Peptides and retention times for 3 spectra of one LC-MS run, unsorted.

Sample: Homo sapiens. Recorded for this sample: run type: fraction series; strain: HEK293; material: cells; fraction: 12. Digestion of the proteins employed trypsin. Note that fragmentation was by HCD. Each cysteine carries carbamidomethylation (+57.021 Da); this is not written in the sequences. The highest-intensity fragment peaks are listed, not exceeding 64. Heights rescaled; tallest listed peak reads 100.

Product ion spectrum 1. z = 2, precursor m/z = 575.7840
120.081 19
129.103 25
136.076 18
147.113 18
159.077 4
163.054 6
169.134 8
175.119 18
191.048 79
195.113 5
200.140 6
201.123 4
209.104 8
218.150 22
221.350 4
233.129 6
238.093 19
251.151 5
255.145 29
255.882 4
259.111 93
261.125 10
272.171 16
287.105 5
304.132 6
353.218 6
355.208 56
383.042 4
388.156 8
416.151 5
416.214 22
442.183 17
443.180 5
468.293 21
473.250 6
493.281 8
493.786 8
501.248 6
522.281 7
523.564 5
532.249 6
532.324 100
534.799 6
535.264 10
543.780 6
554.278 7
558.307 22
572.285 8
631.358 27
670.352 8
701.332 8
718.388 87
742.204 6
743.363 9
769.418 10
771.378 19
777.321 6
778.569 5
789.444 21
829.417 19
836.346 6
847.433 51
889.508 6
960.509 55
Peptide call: (+43.01)-M(+15.99)LESYLHAK (confidence 99%)
Annotated peaks:
147.113 y1
218.150 y2
355.208 y3
468.293 y4
631.358 y5
718.388 y6
847.433 y7
960.509 y8
191.048 b1
304.132 b2
129.103 y1-H2O
200.140 y2-H2O
201.123 y2-NH3
829.417 y7-H2O
163.054 a1
543.780 p-CH4SO++
209.104 HA internal
251.151 LH internal
501.248 SYLH internal
136.076 imm Y
RT: 22.3 min

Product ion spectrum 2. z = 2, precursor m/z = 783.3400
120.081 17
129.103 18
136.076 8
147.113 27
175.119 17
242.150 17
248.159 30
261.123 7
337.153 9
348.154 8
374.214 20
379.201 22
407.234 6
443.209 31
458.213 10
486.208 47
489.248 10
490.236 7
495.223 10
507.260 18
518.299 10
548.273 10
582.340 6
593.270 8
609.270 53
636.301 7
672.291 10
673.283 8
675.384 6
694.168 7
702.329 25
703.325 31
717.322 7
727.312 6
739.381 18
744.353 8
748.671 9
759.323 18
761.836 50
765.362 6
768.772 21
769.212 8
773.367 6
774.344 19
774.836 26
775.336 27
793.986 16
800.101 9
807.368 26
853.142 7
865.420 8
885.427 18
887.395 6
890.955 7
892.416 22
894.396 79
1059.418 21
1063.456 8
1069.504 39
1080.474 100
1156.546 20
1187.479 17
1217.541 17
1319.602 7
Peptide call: (+43.01)-GTFHWSGNEQMTK (confidence 90%)
Annotated peaks:
147.113 y1
248.159 y2
379.201 y3
507.260 y4
636.301 y5
807.368 y7
894.396 y8
1080.474 y9
1217.541 y10
609.270 y10++
486.208 b4
672.291 b5
759.323 b6
1059.418 b9
1187.479 b10
129.103 y1-H2O
489.248 y4-H2O
490.236 y4-NH3
1063.456 y9-NH3
458.213 a4
774.344 p-H2O++
774.836 p-NH3++
120.081 imm F
775.336 p-NH3++ iso1
RT: 19.8 min

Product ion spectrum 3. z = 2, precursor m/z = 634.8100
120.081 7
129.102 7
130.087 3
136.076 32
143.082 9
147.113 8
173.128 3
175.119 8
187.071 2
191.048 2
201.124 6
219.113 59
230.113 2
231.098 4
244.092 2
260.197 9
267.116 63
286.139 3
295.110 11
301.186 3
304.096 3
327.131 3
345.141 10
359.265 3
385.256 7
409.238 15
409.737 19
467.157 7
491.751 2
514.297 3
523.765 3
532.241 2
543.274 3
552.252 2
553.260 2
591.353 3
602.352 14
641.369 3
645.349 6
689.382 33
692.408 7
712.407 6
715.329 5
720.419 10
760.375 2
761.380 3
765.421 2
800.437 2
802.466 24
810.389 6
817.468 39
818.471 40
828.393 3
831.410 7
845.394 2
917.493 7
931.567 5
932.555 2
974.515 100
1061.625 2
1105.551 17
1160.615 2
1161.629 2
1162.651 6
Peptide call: YMGDLSGGQ(+0.98)VLK (confidence 90%)
Annotated peaks:
147.113 y1
260.197 y2
359.265 y3
602.352 y6
689.382 y7
802.466 y8
917.493 y9
974.515 y10
1105.551 y11
295.110 b2
467.157 b4
129.102 y1-H2O
130.087 y1-NH3
267.116 a2
173.128 LS-CO internal
187.071 GQ(+0.98) internal
201.124 LS internal
244.092 GGQ(+0.98) internal
286.139 GDL internal
304.096 MGD internal
136.076 imm Y
RT: 20.1 min